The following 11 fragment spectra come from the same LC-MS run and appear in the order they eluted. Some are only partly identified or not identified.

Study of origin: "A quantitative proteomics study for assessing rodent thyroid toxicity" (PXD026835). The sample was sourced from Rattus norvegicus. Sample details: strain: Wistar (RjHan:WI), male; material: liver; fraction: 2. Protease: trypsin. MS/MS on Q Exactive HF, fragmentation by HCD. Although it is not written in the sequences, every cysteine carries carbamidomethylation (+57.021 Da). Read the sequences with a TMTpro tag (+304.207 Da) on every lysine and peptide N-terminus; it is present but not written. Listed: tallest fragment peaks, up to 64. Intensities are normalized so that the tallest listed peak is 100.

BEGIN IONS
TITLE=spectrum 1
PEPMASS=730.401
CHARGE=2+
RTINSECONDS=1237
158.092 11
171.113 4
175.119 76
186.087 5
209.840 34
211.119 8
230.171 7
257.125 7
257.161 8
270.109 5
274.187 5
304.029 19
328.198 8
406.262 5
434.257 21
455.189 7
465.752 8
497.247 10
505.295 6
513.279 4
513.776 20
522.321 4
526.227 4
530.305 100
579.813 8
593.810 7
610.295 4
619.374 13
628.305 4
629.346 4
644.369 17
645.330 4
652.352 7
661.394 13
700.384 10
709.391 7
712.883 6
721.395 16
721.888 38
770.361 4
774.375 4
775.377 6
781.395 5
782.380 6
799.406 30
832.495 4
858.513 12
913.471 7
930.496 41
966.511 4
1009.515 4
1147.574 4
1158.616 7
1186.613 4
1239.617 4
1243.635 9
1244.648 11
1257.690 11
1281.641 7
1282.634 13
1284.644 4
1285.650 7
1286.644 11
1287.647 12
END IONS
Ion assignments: 158.09 is y1-NH3 | 171.11 is int(AV) | 175.12 is y1 | 186.09 is int(GQ) | 257.13 is int(GQA) | 257.16 is y2-NH3 | 270.11 is int(PGN(deam)) | 274.19 is y2 | 328.20 is y3-NH3 | 406.26 is a1 | 434.26 is b1 | 455.19 is int(PGN(deam)GQ) | 465.75 is b6 2+ | 505.30 is b2 | 513.28 is y5-NH3 | 513.78 is y10 2+ | 526.23 is int(PGN(deam)GQA) | 530.31 is y5 | 593.81 is b9 2+ | 628.31 is y6-NH3 | 644.37 is b3-NH3 | 645.33 is y6 | 661.39 is b3 | 721.40 is precursor-H2O 2+ | 721.89 is precursor-NH3 2+ | 782.38 is y8-NH3 | 799.41 is y8 | 913.47 is b6-NH3 | 930.50 is b6 | 1009.52 is y10-NH3 | 1158.62 is a9 | 1186.61 is b9
Putative peptide: EARPGN(deam)GQAVR
Estimated probability: 99%
Other contenders: none found
Elemental formula: C54[13C]7H103N19[15N]2O20

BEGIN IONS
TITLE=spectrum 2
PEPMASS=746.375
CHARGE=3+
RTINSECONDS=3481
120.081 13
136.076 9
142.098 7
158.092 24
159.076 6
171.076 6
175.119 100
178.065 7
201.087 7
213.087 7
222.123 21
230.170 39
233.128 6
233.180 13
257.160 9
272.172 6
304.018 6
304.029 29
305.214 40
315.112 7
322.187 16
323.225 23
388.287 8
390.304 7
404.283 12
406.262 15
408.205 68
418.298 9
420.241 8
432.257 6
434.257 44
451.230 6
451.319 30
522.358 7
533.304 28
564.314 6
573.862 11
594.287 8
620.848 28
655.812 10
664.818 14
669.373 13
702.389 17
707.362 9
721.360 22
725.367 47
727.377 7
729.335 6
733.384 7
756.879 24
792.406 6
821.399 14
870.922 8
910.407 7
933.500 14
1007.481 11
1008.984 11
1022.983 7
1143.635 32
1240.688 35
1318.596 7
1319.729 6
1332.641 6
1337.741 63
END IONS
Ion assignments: 120.08 is immonium F | 158.09 is y1-NH3 | 175.12 is y1 | 305.21 is cleaved tag | 322.19 is y2 | 420.24 is b1 | 451.23 is y3 | 727.38 is y9-H2O 2+ | 792.41 is b8 2+ | 910.41 is y7 | 1022.98 is b12-NH3 2+
Putative peptide: DSEEKEEQMAEFR at M+1
Estimated probability: 99%
Other contenders: none found
Elemental formula: C82[13C]14H152N20[15N]4O34S

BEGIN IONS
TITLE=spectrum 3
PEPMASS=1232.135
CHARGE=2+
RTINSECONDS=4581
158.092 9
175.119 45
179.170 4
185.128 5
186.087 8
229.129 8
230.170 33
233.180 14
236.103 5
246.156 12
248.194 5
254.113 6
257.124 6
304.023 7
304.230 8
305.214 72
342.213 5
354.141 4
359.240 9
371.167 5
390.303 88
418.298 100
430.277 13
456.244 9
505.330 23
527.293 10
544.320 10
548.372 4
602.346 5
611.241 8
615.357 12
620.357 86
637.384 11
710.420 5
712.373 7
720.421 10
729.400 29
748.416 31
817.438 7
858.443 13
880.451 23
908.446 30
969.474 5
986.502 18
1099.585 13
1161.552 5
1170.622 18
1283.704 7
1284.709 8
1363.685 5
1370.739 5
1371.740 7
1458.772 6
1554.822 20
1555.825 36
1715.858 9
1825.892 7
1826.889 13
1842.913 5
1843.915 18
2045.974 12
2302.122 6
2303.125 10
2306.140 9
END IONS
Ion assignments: 158.09 is y1-NH3 | 175.12 is y1 | 185.13 is int(LA) | 186.09 is int(NA) | 229.13 is y2-NH3 | 246.16 is y2 | 257.12 is int(ANA) | 305.21 is cleaved tag | 342.21 is y3-NH3 | 359.24 is y3 | 371.17 is int(NANA) | 390.30 is a1 | 418.30 is b1 | 430.28 is y4 | 456.24 is int(PSSLA) | 505.33 is b2 | 527.29 is y5-NH3 | 544.32 is y5 | 602.35 is b3-H2O | 615.36 is y6 | 620.36 is b3 | 712.37 is y7-NH3 | 720.42 is a4 | 729.40 is y7 | 748.42 is b4 | 858.44 is y8 | 880.45 is a5 | 908.45 is b5 | 969.47 is y9-NH3 | 986.50 is y9 | 1099.59 is y10 | 1161.55 is b8-H2O | 1170.62 is y11 | 1283.70 is y12 | 1284.71 is y12 isotope | 1363.69 is b10 | 1370.74 is y13 | 1371.74 is y13 isotope | 1554.82 is y15 | 1555.83 is y15 isotope | 1715.86 is b13-H2O | 1825.89 is y17-NH3 | 1826.89 is y17-NH3 isotope | 1842.91 is y17 | 1843.92 is y17 isotope
Putative peptide: ISDQCPSSLAIQENANALAR at M+1
Estimated probability: 99%
Other contenders: none found
Elemental formula: C96[13C]7H173N29[15N]2O36S

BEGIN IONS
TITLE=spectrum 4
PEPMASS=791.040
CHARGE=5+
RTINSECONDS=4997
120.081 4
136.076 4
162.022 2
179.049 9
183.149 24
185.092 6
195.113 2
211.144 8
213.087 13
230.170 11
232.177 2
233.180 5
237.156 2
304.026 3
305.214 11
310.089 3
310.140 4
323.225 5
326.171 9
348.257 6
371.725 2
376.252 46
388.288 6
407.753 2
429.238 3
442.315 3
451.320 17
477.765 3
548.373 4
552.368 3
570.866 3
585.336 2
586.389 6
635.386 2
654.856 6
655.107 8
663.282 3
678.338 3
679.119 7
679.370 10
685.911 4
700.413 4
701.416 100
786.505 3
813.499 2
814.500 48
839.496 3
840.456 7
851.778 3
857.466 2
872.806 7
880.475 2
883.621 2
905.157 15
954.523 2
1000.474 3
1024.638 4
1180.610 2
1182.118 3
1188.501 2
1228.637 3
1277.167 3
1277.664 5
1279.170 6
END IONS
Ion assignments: 183.15 is int(PL-CO) | 185.09 is int(PD-CO) | 195.11 is int(PP) | 211.14 is int(PL) | 213.09 is int(PD) | 305.21 is cleaved tag | 310.14 is int(PDP) | 326.17 is int(PLD) | 348.26 is a1 | 376.25 is b1 | 442.32 is y2 2+ | 451.32 is y1 | 570.87 is y4 2+ | 586.39 is b3 | 635.39 is y5 2+ | 685.91 is y6 2+ | 701.42 is b4 | 786.51 is a5 | 814.50 is b5 | 839.50 is int(PPPKD) | 840.46 is y13 3+ | 857.47 is int(PPKDD) | 872.81 is y14 3+ | 880.48 is y9 2+ | 883.62 is y2 | 905.16 is y15 3+ | 954.52 is int(PPPKDD) | 1024.64 is b7
Putative peptide: APLDIPIPDPPPKDDEMETEQEKK at M+2
Estimated probability: 99%
Other contenders: none found
Elemental formula: C151[13C]28H290N32[15N]8O55S

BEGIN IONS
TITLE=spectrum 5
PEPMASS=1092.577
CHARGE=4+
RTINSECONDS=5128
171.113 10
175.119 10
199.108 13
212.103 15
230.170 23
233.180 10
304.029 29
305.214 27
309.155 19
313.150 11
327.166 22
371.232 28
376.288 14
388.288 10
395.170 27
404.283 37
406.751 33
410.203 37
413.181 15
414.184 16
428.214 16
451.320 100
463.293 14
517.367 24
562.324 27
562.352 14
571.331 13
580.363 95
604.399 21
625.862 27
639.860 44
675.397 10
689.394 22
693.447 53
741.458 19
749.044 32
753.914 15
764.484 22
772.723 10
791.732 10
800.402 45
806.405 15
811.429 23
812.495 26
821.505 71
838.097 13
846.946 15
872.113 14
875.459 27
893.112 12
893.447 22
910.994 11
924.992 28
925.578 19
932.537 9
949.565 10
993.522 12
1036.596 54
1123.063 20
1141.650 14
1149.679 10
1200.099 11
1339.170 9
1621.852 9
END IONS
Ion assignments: 171.11 is int(PT-CO) | 199.11 is int(PT) | 305.21 is cleaved tag | 309.16 is int(PTQ-H2O) | 327.17 is int(PTQ) | 371.23 is b4 2+ | 376.29 is a1 | 404.28 is b1 | 406.75 is b5 2+ | 428.21 is int(PTQT) | 451.32 is y1 | 463.29 is b6 2+ | 517.37 is b2 | 562.32 is b8-H2O 2+ | 562.35 is y2-H2O | 571.33 is b8 2+ | 580.36 is y2 | 604.40 is b3 | 625.86 is y9 2+ | 639.86 is b9 2+ | 689.39 is b10 2+ | 693.45 is y3 | 741.46 is b4 | 749.04 is b19 3+ | 753.91 is b11 2+ | 764.48 is y4 | 772.72 is b20 3+ | 806.41 is b21 3+ | 811.43 is b12 2+ | 812.50 is b5 | 821.51 is y5 | 846.95 is b13 2+ | 875.46 is b14 2+ | 893.11 is b23 3+ | 893.45 is b23 3+ isotope | 924.99 is b15 2+ | 925.58 is b6 | 932.54 is y6-NH3 | 949.57 is y6 | 993.52 is b16 2+ | 1036.60 is y7 | 1123.06 is b19 2+ | 1141.65 is b8 | 1149.68 is y8 | 1200.10 is b21-H2O 2+ | 1339.17 is b23 2+ | 1621.85 is b12
Putative peptide: VISHAISEHVEDAGVHSGDATLM(ox)LPTQTISQGAIEK at M+1
Estimated probability: 98%
Other contenders: none found
Elemental formula: C176[13C]14H311N47[15N]4O63S

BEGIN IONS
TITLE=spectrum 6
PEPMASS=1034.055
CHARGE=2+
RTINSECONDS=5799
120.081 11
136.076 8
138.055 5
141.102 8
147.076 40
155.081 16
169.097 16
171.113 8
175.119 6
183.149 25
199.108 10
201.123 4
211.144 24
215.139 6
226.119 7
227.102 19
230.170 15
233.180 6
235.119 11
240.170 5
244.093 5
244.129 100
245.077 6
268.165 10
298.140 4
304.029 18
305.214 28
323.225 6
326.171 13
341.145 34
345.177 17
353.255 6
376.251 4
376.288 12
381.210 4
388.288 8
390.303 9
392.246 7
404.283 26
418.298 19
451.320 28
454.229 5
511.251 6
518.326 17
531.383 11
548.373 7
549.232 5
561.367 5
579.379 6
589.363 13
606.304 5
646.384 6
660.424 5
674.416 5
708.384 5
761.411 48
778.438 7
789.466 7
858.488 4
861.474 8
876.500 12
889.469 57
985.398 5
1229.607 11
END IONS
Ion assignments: 147.08 is y1 | 155.08 is int(PG) | 171.11 is int(LG) | 183.15 is int(PL-CO) | 199.11 is int(TP) | 211.14 is int(PL) | 215.14 is int(IT) | 226.12 is y2-H2O | 227.10 is y2-NH3 | 244.09 is int(DQ) | 244.13 is y2 | 268.17 is int(LGP) | 305.21 is cleaved tag | 341.15 is int(DQP) | 345.18 is y3 | 376.29 is a1 | 404.28 is b1 | 454.23 is int(PGADL) | 511.25 is int(PGADLG) | 518.33 is b2 | 561.37 is a3 | 589.36 is b3 | 646.38 is b4 | 761.41 is b5 | 861.47 is a6 | 889.47 is b6 | 1229.61 is b10
Putative peptide: VNAGDQPGADLGPLITPQ
Estimated probability: 99%
Other contenders: none found
Elemental formula: C84[13C]7H148N22[15N]2O30

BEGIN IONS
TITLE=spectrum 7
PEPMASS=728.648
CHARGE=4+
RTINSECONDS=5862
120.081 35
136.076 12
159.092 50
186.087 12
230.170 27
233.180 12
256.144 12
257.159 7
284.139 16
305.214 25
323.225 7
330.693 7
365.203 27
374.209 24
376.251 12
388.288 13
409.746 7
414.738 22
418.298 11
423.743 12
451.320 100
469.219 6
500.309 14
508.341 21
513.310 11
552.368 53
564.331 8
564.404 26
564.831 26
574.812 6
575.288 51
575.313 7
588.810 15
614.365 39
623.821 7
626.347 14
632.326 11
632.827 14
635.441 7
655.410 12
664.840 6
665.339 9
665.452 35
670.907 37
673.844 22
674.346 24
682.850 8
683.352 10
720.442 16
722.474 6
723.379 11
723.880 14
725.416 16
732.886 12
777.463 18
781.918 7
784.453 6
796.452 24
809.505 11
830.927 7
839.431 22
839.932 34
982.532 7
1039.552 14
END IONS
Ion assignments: 136.08 is immonium Y | 159.09 is immonium W | 305.21 is cleaved tag | 376.25 is b1 | 451.32 is y1 | 552.37 is y2 | 588.81 is b8 2+ | 626.35 is b3 | 632.33 is b9 2+ | 632.83 is b9 2+ isotope | 665.45 is y3 | 673.84 is b10-H2O 2+ | 674.35 is b10-H2O 2+ isotope | 682.85 is b10 2+ | 683.35 is b10 2+ isotope | 723.38 is b11-H2O 2+ | 723.88 is b11-H2O 2+ isotope | 725.42 is b4 | 781.92 is b12 2+ | 796.45 is b5 | 839.43 is b13 2+ | 839.93 is b13 2+ isotope | 982.53 is b6 | 1039.55 is b7
Putative peptide: ASYVAWGHSTVVDPWGQ(deam)VLTK at M+1
Estimated probability: 70%
Other contenders: ASYVAWGHSTVVDPWGQVLTK at M+2 (prob. 20%)
Either deamidation, or the instrument picked a heavier isotope.

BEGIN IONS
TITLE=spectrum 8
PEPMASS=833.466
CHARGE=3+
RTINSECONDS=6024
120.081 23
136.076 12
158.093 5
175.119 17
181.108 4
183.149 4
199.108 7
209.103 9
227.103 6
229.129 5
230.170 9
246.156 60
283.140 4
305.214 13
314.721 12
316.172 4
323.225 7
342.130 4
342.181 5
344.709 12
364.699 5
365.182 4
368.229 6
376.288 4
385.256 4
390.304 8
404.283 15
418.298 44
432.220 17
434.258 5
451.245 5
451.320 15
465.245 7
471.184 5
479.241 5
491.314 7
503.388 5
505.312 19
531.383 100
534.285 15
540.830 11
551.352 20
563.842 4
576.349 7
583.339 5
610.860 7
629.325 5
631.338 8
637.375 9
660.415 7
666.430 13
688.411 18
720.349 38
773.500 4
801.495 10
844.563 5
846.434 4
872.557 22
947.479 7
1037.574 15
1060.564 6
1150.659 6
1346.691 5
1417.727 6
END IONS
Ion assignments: 120.08 is immonium F | 158.09 is y1-NH3 | 175.12 is y1 | 181.11 is int(HA-CO) | 209.10 is int(HA) | 229.13 is y2-NH3 | 246.16 is y2 | 305.21 is cleaved tag | 342.18 is int(PPF) | 390.30 is a1 | 418.30 is b1 | 432.22 is y4 | 479.24 is int(PPFH) | 503.39 is a2 | 505.31 is b6 2+ | 531.38 is b2 | 540.83 is b7 2+ | 576.35 is b8 2+ | 610.86 is b9-H2O 2+ | 844.56 is a5 | 846.43 is y8 | 872.56 is b5 | 947.48 is y9 | 1060.56 is y10 | 1346.69 is y13 | 1417.73 is y14
Putative peptide: LIPPFHAASAQLTSLVDADAR at M+1
Estimated probability: 99%
Other contenders: none found
Elemental formula: C106[13C]7H182N28[15N]2O33

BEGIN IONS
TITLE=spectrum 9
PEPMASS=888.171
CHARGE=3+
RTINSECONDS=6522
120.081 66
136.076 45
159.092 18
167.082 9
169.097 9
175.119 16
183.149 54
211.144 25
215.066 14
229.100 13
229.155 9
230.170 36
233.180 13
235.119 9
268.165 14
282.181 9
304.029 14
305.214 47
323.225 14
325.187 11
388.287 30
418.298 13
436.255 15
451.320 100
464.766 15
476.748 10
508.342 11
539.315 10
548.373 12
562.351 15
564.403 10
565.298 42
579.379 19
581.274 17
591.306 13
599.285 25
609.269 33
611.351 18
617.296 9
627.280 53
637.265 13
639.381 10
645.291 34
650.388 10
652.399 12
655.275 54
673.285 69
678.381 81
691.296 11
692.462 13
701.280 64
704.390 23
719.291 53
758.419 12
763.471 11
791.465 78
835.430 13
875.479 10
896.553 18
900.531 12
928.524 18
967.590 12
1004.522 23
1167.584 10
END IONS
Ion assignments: 120.08 is immonium F | 268.17 is int(PLG) | 282.18 is int(PIA) | 305.21 is cleaved tag | 436.26 is b1 | 451.32 is y1 | 464.77 is b5 2+ | 562.35 is y2-NH3 | 565.30 is b2 | 579.38 is y2 | 650.39 is a3 | 678.38 is b3 | 692.46 is y3 | 763.47 is a4 | 791.47 is b4 | 896.55 is y5 | 900.53 is a5 | 928.52 is b5 | 967.59 is y6
Putative peptide: MELLHPLGSDSPIAGFLQK at M+1
Estimated probability: 99%
Other contenders: none found
Elemental formula: C109[13C]14H199N25[15N]4O33S

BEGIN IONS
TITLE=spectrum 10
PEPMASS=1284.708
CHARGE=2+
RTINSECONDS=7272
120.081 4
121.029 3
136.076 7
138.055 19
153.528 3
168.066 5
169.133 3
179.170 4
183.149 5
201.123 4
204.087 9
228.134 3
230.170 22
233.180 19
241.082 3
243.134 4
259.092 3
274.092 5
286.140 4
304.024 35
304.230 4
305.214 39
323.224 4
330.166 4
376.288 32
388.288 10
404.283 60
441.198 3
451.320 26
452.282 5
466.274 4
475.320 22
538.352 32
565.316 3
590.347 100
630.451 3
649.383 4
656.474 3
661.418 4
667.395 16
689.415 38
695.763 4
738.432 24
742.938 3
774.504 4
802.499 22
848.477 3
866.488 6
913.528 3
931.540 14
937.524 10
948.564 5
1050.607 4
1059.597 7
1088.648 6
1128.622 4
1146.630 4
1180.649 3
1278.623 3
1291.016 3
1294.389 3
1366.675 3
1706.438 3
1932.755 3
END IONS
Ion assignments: 201.12 is int(SL) | 241.08 is int(EE-H2O) | 243.13 is int(LE) | 259.09 is int(EE) | 286.14 is int(ADV) | 305.21 is cleaved tag | 330.17 is int(SLE) | 376.29 is a1 | 404.28 is b1 | 451.32 is y1 | 475.32 is b2 | 538.35 is y2 | 590.35 is b3 | 649.38 is y3-H2O | 661.42 is a4 | 667.40 is y3 | 689.42 is b4 | 738.43 is y4 | 774.50 is a5 | 802.50 is b5 | 848.48 is y5-H2O | 866.49 is y5 | 913.53 is b6-H2O | 931.54 is b6 | 937.52 is y6 | 1050.61 is y7 | 1059.60 is b7 | 1128.62 is b8-H2O | 1146.63 is b8
Putative peptide: VADVLEQSLEELAQAESK at M+1
Estimated probability: 99%
Other contenders: none found
Elemental formula: C99[13C]14H189N23[15N]4O39

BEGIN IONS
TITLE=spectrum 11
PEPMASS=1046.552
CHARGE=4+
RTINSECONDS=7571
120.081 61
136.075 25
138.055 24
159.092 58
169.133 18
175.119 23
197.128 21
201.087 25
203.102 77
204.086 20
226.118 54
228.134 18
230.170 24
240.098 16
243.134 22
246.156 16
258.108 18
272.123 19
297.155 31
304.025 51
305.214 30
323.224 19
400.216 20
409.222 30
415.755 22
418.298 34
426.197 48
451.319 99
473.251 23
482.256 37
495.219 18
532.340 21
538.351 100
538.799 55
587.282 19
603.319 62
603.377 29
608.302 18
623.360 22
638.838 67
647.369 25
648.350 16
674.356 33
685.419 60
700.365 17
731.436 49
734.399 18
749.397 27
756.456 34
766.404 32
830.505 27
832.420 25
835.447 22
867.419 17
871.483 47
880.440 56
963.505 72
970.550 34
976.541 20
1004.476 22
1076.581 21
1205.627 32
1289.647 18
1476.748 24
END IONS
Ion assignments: 120.08 is immonium F | 159.09 is immonium W | 272.12 is int(EAA) | 297.16 is int(PQA) | 305.21 is cleaved tag | 418.30 is b1 | 426.20 is int(PQAE) | 451.32 is y1 | 532.34 is b3 | 538.35 is y2 | 647.37 is b4 | 685.42 is y3 | 734.40 is b5 | 756.46 is y4 | 835.45 is b6 | 871.48 is y5 | 963.51 is b7 | 970.55 is y6 | 1076.58 is b8 | 1205.63 is b9 | 1476.75 is b12
Putative peptide: LGGDSTQLEAAEWLGLLGDEQVPQAESIVDAFSK at M+1
Estimated probability: 90%
Other contenders: none found
Elemental formula: C173[13C]14H295N41[15N]4O62